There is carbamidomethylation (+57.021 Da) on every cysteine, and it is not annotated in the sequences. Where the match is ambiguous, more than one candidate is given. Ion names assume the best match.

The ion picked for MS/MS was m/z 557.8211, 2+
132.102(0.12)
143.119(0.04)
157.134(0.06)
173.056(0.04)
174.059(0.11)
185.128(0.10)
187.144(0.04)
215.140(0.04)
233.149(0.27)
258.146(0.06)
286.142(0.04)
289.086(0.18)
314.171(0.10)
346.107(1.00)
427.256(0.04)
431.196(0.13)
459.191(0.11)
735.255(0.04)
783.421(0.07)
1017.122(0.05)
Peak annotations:
y1 132.102
y2 233.149
b2 185.128
b3 314.171
b4 427.256
b7 783.421
y2-H2O 215.140
a2 157.134
Likeliest peptide: IAELLENVTL, confident, 99%
Monoisotopic mass: 1113.6281 Da
Precursor mass error: -0.4 ppm
Backbone bonds with an ion: 6 of 9
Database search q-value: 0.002

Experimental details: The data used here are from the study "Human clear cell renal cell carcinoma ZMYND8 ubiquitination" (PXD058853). The sample analysed here came from Homo sapiens. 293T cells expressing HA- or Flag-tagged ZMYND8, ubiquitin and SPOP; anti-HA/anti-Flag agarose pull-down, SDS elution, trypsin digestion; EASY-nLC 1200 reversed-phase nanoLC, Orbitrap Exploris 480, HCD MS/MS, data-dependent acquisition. The proteins had been digested by trypsin. Charge deconvolution was applied to those fragments whose charge was readable.